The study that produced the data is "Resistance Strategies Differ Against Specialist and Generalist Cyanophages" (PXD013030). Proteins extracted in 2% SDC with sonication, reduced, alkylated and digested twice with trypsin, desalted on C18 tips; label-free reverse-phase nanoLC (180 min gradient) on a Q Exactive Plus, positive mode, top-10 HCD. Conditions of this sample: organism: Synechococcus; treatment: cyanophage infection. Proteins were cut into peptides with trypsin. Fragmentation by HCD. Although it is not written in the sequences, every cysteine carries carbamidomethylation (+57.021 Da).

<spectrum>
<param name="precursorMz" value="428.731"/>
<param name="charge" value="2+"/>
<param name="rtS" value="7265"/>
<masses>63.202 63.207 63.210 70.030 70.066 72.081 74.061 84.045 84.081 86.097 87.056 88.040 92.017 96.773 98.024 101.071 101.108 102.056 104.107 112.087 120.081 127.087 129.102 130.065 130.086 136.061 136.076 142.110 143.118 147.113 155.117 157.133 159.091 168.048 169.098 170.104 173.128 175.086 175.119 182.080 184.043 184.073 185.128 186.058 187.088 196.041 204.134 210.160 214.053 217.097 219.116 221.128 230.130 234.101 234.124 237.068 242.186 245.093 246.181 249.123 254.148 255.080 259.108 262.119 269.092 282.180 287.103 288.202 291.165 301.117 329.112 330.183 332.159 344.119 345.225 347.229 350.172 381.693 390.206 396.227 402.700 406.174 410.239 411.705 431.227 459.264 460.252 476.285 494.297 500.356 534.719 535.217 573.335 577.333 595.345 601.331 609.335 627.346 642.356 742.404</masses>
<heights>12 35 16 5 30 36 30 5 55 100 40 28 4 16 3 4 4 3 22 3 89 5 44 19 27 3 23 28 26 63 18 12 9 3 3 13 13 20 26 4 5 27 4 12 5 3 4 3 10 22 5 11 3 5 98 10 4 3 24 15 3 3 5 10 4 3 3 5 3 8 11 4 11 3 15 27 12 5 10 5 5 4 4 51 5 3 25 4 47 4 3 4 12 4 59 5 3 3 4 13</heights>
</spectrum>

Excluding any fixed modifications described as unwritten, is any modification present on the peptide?
Negative.

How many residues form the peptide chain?
Its length is 7 residues.

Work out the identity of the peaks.
- 72.081: V immonium
- 74.061: T immonium
- 84.081: K-NH3 immonium
- 87.056: a1
- 101.108: K immonium
- 120.081: F immonium
- 129.102: y1-H2O
- 130.086: y1-NH3
- 147.113: y1
- 234.124: a2
- 245.093: b2-NH3
- 246.181: y2
- 262.119: b2
- 332.159: TFT-H2O internal
- 347.229: y3
- 350.172: TFT internal
- 476.285: y4-H2O
- 494.297: y4
- 577.333: y5-H2O
- 595.345: y5

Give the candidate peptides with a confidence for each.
{"NFTFTVK": "confident, 99%"}

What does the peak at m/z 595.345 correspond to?
m/z 595.345 is assigned as y5, that is, the last 5 residues (TFTVK), charge 1+.